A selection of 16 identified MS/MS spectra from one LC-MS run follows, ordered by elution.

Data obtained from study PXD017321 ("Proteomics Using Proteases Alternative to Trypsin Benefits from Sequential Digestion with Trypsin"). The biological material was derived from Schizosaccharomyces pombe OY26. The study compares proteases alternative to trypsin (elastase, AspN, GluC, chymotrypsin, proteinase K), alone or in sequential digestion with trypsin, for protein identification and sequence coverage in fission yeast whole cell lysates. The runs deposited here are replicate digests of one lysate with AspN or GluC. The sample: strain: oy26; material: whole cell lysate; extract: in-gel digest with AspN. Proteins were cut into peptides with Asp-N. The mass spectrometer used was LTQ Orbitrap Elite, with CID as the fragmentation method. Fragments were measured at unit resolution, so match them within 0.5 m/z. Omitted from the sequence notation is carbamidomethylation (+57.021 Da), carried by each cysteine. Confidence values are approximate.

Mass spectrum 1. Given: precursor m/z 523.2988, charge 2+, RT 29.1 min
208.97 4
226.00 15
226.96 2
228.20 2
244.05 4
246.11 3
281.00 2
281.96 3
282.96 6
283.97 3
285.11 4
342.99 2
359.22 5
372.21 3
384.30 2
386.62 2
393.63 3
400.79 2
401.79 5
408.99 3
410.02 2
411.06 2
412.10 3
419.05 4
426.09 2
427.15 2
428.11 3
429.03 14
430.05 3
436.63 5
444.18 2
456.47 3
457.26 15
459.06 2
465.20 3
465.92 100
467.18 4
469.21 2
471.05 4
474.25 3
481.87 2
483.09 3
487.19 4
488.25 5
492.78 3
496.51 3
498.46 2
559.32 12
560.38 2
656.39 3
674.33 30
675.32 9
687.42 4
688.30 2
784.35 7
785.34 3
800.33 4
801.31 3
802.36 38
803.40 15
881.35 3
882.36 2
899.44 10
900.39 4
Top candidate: DKKDAEIVK
Chance of being right: 99%
Precursor mass error: +1.5 ppm
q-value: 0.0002
Peaks accounted for: 246.11 -> y2, 359.22 -> y3, 488.25 -> y4, 559.32 -> y5, 674.33 -> y6, 802.36 -> y7, 465.92 -> y8++, 244.05 -> b2, 372.21 -> b3, 487.19 -> b4, 687.42 -> b6, 800.33 -> b7, 899.44 -> b8, 656.39 -> y6-H2O, 784.35 -> y7-H2O, 226.00 -> b2-H2O, 469.21 -> b4-H2O, 881.35 -> b8-H2O, 457.26 -> y8-H2O++ or y8-NH3++, 560.38 -> y5 13C, 675.32 -> y6 13C, 688.30 -> b6 13C, 801.31 -> b7 13C, 803.40 -> y7 13C, 900.39 -> b8 13C

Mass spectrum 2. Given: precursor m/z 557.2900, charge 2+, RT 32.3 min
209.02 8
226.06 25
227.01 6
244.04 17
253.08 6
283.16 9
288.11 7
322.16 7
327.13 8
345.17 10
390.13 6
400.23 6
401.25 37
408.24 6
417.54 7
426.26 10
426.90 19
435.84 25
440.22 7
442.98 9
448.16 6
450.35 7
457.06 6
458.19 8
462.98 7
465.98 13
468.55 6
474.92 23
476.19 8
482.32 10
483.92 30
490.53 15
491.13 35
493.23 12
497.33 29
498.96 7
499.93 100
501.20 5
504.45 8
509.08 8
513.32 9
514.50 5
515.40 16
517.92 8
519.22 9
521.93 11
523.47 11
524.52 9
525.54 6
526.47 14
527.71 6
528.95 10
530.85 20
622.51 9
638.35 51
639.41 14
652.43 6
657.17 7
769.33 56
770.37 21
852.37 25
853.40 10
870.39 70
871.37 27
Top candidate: DKTMTSKRF
Chance of being right: 99%
Precursor mass error: +0.6 ppm
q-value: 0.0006
Peaks accounted for: 322.16 -> y2, 450.35 -> y3, 638.35 -> y5, 769.33 -> y6, 870.39 -> y7, 435.84 -> y7++, 499.93 -> y8++, 244.04 -> b2, 345.17 -> b3, 476.19 -> b4, 519.22 -> y4-H2O, 852.37 -> y7-H2O, 226.06 -> b2-H2O, 327.13 -> b3-H2O, 458.19 -> b4-H2O, 448.16 -> a4, 639.41 -> y5 13C, 770.37 -> y6 13C, 853.40 -> y7-H2O 13C, 871.37 -> y7 13C

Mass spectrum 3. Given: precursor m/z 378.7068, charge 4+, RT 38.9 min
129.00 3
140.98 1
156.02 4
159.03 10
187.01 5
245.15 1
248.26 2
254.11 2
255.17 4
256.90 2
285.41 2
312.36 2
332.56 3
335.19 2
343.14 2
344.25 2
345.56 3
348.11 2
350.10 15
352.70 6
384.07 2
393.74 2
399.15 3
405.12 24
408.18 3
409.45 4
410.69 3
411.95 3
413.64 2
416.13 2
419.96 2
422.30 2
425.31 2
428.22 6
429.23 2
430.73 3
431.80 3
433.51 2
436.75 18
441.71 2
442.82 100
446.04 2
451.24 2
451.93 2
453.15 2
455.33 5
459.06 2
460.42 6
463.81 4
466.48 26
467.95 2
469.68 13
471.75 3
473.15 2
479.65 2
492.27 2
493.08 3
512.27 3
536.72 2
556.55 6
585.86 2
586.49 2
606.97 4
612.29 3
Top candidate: DALTKKDVEKEVH
Chance of being right: 99%
Precursor mass error: -0.7 ppm
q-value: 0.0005
Peaks accounted for: 156.02 -> y1, 255.17 -> y2, 405.12 -> y10+++, 442.82 -> y11+++, 466.48 -> y12+++, 187.01 -> b2, 159.03 -> a2

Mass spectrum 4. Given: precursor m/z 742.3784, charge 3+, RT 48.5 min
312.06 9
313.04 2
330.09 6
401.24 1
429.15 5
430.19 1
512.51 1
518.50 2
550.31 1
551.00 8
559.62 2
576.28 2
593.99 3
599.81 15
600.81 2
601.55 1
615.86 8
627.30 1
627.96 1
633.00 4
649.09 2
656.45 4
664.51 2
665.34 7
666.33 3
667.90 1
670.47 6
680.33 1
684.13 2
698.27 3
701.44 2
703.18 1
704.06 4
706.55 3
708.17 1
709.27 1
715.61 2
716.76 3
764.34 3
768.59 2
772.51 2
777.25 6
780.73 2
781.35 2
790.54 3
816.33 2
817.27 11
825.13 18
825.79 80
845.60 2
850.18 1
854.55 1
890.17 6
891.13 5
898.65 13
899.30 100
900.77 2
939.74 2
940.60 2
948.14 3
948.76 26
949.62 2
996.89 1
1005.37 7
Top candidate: DTLVFPSHQGGANHVYRKQA
Chance of being right: 99%
Precursor mass error: -0.2 ppm
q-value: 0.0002
Peaks accounted for: 665.34 -> y5, 764.34 -> y6, 825.79 -> y15++, 899.30 -> y16++, 599.81 -> y16+++, 948.76 -> y17++, 330.09 -> b3, 429.15 -> b4, 940.60 -> b17++, 312.06 -> b3-H2O, 430.19 -> b4 13C, 666.33 -> y5 13C

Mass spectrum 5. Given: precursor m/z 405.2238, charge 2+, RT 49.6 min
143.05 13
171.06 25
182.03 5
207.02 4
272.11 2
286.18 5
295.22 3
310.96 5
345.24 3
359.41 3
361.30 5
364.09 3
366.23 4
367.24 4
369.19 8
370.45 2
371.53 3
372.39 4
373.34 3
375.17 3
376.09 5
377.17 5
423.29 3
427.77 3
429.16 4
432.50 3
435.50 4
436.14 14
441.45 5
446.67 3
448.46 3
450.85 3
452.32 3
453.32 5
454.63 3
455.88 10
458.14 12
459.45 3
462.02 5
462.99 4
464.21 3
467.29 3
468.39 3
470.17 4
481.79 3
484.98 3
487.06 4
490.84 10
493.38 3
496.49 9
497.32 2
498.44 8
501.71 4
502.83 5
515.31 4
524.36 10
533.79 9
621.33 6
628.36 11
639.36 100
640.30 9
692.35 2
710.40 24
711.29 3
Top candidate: VADTKLY
Chance of being right: 99%
Precursor mass error: -0.0 ppm
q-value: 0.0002
Peaks accounted for: 182.03 -> y1, 295.22 -> y2, 423.29 -> y3, 524.36 -> y4, 639.36 -> y5, 710.40 -> y6, 171.06 -> b2, 286.18 -> b3, 515.31 -> b5, 628.36 -> b6, 621.33 -> y5-H2O, 692.35 -> y6-H2O, 369.19 -> b4-H2O, 143.05 -> a2, 640.30 -> y5 13C, 711.29 -> y6 13C

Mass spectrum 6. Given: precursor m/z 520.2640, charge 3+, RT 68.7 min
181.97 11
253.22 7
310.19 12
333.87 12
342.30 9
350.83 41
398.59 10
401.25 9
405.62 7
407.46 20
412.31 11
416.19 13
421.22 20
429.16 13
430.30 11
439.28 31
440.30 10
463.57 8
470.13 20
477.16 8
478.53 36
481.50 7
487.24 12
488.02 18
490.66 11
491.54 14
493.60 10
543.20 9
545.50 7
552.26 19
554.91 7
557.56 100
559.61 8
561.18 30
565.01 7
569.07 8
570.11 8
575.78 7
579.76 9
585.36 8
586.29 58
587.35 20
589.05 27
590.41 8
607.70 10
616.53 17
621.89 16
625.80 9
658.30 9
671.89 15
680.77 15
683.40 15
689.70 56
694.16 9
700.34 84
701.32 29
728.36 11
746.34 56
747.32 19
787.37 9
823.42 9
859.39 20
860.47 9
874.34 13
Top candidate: DGTKVSTGINFEKY
Chance of being right: 99%
Precursor mass error: +1.7 ppm
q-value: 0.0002
Peaks accounted for: 181.97 -> y1, 310.19 -> y2, 439.28 -> y3, 586.29 -> y4, 700.34 -> y5, 350.83 -> y5++, 407.46 -> y6++, 579.76 -> y10++, 694.16 -> y12++, 746.34 -> b8, 859.39 -> b9, 487.24 -> b10++, 625.80 -> b12++, 689.70 -> b13++, 728.36 -> b8-H2O, 478.53 -> b10-H2O++, 421.22 -> y3-H2O or b9-H2O++, 440.30 -> y3 13C, 587.35 -> y4 13C, 701.32 -> y5 13C, 747.32 -> b8 13C, 860.47 -> b9 13C

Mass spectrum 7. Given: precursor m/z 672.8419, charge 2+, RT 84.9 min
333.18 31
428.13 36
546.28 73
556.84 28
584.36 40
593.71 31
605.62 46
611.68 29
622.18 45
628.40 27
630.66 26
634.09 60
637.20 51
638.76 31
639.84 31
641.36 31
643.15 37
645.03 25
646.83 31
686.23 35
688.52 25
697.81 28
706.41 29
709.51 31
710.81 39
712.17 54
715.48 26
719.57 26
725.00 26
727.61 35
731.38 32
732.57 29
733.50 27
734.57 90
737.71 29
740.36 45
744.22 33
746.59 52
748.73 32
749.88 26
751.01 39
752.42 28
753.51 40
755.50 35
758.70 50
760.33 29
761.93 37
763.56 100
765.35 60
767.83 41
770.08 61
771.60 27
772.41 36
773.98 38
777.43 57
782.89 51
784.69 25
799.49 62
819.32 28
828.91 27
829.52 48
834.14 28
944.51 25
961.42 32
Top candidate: DVDADGIINVSAR
Chance of being right: 90%
Precursor mass error: +0.8 ppm
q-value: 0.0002
Peaks accounted for: 333.18 -> y3, 546.28 -> y5, 772.41 -> y7, 829.52 -> y8, 944.51 -> y9, 686.23 -> b7, 799.49 -> b8

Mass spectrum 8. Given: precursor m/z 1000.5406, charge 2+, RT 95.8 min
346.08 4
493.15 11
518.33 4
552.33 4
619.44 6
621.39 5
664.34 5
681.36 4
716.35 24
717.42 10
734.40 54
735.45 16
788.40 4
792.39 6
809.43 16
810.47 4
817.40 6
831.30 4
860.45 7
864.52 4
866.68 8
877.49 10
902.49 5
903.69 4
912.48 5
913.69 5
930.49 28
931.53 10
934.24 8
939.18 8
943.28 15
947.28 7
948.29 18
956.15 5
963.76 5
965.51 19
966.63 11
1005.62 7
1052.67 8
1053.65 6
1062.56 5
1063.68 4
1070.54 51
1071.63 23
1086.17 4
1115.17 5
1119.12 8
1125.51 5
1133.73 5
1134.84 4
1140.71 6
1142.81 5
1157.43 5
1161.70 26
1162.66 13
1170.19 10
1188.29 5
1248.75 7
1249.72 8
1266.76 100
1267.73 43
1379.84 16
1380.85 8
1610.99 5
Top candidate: DTFEKIPVPLNNLEKGVS
Chance of being right: 99%
Precursor mass error: +2.0 ppm
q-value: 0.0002
Peaks accounted for: 860.45 -> y8, 1070.54 -> y10, 1266.76 -> y12, 1379.84 -> y13, 943.28 -> y17++, 493.15 -> b4, 621.39 -> b5, 734.40 -> b6, 831.30 -> b7, 930.49 -> b8, 1140.71 -> b10, 1610.99 -> b14, 948.29 -> b17++, 1052.67 -> y10-H2O, 1248.75 -> y12-H2O, 1249.72 -> y12-NH3, 681.36 -> y13-H2O++, 934.24 -> y17-H2O++, 346.08 -> b3-H2O, 716.35 -> b6-H2O, 912.48 -> b8-H2O, 939.18 -> b17-H2O++, 902.49 -> a8, 735.45 -> b6 13C, 931.53 -> b8 13C, 1071.63 -> y10 13C, 1267.73 -> y12 13C, 1380.85 -> y13 13C

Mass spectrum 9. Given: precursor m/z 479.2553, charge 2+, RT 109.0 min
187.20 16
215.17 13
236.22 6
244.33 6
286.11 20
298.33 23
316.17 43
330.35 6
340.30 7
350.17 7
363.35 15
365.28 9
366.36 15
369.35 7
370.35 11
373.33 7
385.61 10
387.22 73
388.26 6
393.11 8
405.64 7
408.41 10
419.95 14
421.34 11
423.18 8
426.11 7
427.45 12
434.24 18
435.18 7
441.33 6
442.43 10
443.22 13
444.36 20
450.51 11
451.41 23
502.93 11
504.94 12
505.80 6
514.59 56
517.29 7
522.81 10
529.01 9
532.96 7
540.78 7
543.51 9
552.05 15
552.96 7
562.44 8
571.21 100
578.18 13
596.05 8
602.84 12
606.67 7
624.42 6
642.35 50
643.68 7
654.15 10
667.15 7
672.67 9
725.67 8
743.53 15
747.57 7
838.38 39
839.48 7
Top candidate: DVAWVAPVT
Chance of being right: 99%
Precursor mass error: -0.7 ppm
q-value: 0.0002
Peaks accounted for: 316.17 -> y3, 387.22 -> y4, 743.53 -> y7, 215.17 -> b2, 286.11 -> b3, 571.21 -> b5, 642.35 -> b6, 838.38 -> b8, 624.42 -> b6-H2O, 388.26 -> y4 13C, 839.48 -> b8 13C

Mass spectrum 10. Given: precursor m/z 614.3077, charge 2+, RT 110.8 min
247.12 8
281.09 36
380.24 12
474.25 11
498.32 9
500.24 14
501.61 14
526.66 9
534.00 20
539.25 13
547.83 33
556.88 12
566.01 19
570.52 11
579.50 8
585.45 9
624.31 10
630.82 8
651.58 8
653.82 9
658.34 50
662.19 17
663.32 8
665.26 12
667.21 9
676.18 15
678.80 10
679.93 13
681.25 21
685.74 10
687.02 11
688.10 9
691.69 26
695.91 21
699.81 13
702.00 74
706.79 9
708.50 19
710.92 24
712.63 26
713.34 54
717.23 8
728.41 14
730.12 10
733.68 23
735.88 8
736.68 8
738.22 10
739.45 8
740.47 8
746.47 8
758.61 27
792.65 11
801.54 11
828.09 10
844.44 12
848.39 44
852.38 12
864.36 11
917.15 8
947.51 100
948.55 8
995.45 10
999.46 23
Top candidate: DIFNKMVVFD
Chance of being right: 99%
Precursor mass error: +0.2 ppm
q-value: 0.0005
Peaks accounted for: 281.09 -> y2, 380.24 -> y3, 738.22 -> y6, 852.38 -> y7, 999.46 -> y8, 500.24 -> y8++, 556.88 -> y9++, 848.39 -> b7, 947.51 -> b8, 547.83 -> b9++ or y9-H2O++, 948.55 -> b8 13C

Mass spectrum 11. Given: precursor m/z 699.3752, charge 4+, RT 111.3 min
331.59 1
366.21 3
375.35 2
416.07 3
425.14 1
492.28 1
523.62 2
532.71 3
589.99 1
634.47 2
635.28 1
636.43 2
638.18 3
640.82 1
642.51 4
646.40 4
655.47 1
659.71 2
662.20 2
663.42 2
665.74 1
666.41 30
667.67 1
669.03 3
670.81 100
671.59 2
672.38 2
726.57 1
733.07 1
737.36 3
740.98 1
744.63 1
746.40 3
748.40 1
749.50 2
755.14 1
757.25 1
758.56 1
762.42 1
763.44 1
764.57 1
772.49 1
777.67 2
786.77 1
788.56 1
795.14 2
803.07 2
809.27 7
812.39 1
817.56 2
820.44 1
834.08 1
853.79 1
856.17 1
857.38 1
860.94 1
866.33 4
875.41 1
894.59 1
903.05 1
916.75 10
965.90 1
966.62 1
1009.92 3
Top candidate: DPRTIGHSVTNPDDTIAELKKIFNI
Chance of being right: 90%
Precursor mass error: +2.0 ppm
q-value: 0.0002
Peaks accounted for: 809.27 -> y14++, 866.33 -> y15++, 916.75 -> y16++, 1009.92 -> y18++, 532.71 -> b10++, 638.18 -> b12++, 375.35 -> y3-H2O

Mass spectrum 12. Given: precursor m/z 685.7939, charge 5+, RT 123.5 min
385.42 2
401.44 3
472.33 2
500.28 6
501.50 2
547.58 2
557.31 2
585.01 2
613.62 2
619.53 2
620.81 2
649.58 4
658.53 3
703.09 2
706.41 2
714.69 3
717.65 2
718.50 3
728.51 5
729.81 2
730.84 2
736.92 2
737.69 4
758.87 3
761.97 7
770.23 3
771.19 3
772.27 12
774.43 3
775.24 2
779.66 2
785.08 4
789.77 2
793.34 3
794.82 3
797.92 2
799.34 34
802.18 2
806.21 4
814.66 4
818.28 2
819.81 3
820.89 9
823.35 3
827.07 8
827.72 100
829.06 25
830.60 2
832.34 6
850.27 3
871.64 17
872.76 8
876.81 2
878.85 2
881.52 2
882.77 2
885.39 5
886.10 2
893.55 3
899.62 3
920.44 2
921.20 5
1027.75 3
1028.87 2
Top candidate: DAQVALKPVVHAALEILALEELTGRKEPTVIT
Chance of being right: 90%
Precursor mass error: -0.3 ppm
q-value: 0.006
Peaks accounted for: 823.35 -> b8, 772.27 -> b15++

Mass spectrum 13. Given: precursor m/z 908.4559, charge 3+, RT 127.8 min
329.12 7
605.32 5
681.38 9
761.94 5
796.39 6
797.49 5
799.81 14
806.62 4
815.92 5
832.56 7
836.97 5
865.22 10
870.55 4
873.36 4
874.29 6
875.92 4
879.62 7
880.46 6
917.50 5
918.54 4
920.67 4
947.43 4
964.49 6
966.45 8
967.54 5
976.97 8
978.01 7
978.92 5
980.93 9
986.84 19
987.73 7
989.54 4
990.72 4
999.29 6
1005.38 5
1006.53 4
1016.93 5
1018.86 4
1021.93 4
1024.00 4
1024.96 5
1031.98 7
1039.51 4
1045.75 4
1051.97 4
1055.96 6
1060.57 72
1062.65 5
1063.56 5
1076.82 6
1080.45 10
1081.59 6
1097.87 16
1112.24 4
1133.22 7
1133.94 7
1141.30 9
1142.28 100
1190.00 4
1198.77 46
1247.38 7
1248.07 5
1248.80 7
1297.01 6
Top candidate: DNVIYFFCEQAKKNGIDIFRVF
Chance of being right: 90%
Precursor mass error: -4.4 ppm
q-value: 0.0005
Peaks accounted for: 681.38 -> y5, 796.39 -> y6, 966.45 -> y8, 1080.45 -> y9, 986.84 -> y16++, 1141.30 -> y18++, 329.12 -> b3, 605.32 -> b5, 879.62 -> b14++, 964.49 -> b16++, 1021.93 -> b17++, 967.54 -> y8 13C, 1081.59 -> y9 13C

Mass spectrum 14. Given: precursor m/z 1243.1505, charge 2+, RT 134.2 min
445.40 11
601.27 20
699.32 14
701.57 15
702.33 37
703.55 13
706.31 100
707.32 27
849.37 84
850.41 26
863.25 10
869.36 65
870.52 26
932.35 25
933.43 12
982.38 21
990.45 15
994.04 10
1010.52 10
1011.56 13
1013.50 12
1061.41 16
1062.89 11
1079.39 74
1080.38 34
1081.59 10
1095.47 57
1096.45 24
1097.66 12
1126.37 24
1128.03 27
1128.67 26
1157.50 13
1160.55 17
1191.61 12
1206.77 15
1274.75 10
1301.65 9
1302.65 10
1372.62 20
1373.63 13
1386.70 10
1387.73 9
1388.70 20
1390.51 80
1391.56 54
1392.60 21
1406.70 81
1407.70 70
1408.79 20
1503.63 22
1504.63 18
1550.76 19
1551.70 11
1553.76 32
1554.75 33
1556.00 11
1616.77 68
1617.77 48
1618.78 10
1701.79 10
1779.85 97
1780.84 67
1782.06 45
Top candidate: DDPKSELFFPTILLYPLVYQS
Chance of being right: 90%
Precursor mass error: +1.5 ppm
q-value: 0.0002
Peaks accounted for: 706.31 -> y6, 869.36 -> y7, 982.38 -> y8, 1095.47 -> y9, 1406.70 -> y12, 1553.76 -> y13, 1128.03 -> y19++, 932.35 -> b8, 1079.39 -> b9, 1390.51 -> b12, 1503.63 -> b13, 1616.77 -> b14, 1779.85 -> b15, 1191.61 -> y10-NH3, 1388.70 -> y12-H2O, 1061.41 -> b9-H2O, 1372.62 -> b12-H2O, 707.32 -> y6 13C, 870.52 -> y7 13C, 933.43 -> b8 13C, 1080.38 -> b9 13C, 1096.45 -> y9 13C, 1391.56 -> b12 13C, 1407.70 -> y12 13C, 1504.63 -> b13 13C, 1554.75 -> y13 13C, 1617.77 -> b14 13C, 1780.84 -> b15 13C

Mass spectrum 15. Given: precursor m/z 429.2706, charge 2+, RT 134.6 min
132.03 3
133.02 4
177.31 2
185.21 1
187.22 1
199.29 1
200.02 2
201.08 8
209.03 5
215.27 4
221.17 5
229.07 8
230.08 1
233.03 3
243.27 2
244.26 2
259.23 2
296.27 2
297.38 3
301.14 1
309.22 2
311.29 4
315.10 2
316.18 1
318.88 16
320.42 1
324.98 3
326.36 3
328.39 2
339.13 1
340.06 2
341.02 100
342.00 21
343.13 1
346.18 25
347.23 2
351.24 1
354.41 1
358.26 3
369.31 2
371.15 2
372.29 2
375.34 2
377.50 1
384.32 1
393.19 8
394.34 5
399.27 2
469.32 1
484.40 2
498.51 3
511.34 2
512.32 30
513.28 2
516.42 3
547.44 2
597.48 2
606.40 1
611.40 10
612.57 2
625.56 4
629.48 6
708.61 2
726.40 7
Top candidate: DILGILTL
Chance of being right: 99%
Precursor mass error: -0.4 ppm
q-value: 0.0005
Peaks accounted for: 132.03 -> y1, 233.03 -> y2, 346.18 -> y3, 516.42 -> y5, 629.48 -> y6, 229.07 -> b2, 399.27 -> b4, 512.32 -> b5, 726.40 -> b7, 611.40 -> y6-H2O, 201.08 -> a2, 371.15 -> a4, 513.28 -> b5 13C, 612.57 -> y6-H2O 13C

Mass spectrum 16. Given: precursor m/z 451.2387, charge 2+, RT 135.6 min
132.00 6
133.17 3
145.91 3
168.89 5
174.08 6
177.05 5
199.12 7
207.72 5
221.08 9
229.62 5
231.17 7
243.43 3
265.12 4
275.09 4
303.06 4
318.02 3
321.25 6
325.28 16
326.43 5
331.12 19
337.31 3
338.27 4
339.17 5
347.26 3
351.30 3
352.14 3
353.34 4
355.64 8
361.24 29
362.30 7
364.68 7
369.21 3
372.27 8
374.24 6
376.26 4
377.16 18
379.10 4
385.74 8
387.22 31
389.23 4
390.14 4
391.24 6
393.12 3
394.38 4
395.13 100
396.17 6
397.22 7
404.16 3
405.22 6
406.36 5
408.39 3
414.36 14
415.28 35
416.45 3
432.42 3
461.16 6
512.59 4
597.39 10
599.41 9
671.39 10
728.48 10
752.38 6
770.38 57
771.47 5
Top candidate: [Acetyl]-MESAPIVL
Chance of being right: 99%
Precursor mass error: +0.2 ppm
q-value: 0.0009
Peaks accounted for: 231.17 -> y2, 599.41 -> y6, 728.48 -> y7, 174.08 -> b1, 303.06 -> b2, 461.16 -> b4, 671.39 -> b6, 770.38 -> b7, 752.38 -> b7-H2O, 275.09 -> a2, 771.47 -> b7 13C